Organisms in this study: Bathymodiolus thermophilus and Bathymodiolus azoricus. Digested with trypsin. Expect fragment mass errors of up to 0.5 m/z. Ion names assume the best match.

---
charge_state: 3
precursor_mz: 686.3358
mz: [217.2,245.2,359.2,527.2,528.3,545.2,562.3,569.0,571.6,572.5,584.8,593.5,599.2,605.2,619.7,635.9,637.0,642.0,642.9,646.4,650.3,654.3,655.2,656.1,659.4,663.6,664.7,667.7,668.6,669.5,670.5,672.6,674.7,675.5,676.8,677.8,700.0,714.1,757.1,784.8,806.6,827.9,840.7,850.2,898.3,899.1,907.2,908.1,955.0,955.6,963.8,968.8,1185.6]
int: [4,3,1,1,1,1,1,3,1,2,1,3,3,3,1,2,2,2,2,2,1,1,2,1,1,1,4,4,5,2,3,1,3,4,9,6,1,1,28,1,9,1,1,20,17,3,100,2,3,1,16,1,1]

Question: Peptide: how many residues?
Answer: 16 amino acid residues.

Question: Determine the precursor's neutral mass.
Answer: Take the m/z, subtract 1.00728, multiply what remains by 3, and you get 2055.986 Da.

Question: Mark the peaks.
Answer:
* 217.2 = a2
* 245.2 = b2
* 605.2 = y14+++
* 757.1 = y11++
* 806.6 = y12++
* 850.2 = y13++
* 898.3 = y14-H2O++ or y14-NH3++
* 907.2 = y14++
* 963.8 = y15++

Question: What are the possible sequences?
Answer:
1. MLNSVNQFYWDKQQQK, 99%

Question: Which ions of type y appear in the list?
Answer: y11, y12, y13, y14 and y15.

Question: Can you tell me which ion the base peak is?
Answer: The m/z 907.2 peak is y14++, meaning the last 14 residues (NSVNQFYWDKQQQK), charge 2+.

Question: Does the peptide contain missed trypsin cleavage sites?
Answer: It contains 1, located after K12.

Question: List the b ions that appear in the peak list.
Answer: b2.